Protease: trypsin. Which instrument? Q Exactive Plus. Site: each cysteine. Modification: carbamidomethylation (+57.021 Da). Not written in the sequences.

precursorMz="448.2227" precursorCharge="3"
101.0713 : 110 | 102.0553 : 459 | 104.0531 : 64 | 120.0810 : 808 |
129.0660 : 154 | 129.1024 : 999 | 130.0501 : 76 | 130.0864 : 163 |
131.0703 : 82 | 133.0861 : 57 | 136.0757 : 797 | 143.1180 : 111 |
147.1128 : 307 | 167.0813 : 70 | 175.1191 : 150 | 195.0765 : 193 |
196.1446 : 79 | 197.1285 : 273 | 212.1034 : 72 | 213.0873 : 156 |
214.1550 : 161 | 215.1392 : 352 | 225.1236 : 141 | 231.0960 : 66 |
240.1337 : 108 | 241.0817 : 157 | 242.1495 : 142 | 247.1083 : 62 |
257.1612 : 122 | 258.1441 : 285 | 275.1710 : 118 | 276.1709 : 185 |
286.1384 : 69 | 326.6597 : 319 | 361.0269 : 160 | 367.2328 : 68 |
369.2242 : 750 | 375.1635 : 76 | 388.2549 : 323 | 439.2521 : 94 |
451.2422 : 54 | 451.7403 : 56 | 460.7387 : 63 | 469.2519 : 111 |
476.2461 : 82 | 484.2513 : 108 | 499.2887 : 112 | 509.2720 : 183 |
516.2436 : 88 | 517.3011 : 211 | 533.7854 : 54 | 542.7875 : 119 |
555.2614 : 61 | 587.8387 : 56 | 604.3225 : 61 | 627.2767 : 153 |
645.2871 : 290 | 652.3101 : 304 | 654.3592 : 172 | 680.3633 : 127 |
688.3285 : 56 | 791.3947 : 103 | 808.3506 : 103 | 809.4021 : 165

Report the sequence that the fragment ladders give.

From precursor m/z 448.2227 and charge 3+, the neutral mass comes to 1341.646 Da.

Starting from water plus a proton (19.018), the y series reads from the C-terminus:
y1 147.1128: +128.0950 = K
y2 275.1710: +128.0582 = Q
y3 388.2549: +113.0839 = L/I
y4 517.3011: +129.0462 = E
y5 680.3633: +163.0622 = Y
y6 809.4021: +129.0388 = E
The gap from the last y ion to the whole peptide (MH+) is 533.25, which corresponds to a gap, left open

Combined: [gap 533.25]EYELQK. These steps give only the mass of each gap. Leu and Ile weigh the same, so both are written L.

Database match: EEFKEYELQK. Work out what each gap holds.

The gap of 533.25 is EEFK, calculated 533.249.
Whole peptide: calculated 1341.645 Da, measured 1341.646.

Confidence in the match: 99%
Fragment ions: Q immonium 101.0713, a(1)+ 102.0553, F immonium 120.0810, y(1)-H2O+ 129.1024, y(1)-NH3+ 130.0864, Y immonium 136.0757, y(1)+ 147.1128, internal LQ-CO 214.1550, a(2)+ 231.0960, b(2)-H2O+ 241.0817, internal LQ 242.1495, y(2)-H2O+ 257.1612, y(2)-NH3+ 258.1441, y(2)+ 275.1710, internal FK 276.1709, y(3)+ 388.2549, y(7)-NH3++ 460.7387, y(7)++ 469.2519, y(4)-H2O+ 499.2887, b(4)-H2O+ 516.2436, y(4)+ 517.3011, y(8)-H2O++ 533.7854, y(8)++ 542.7875, b(5)-H2O+ 645.2871, y(5)+ 680.3633, y(6)-H2O+ 791.3947, b(6)-H2O+ 808.3506, y(6)+ 809.4021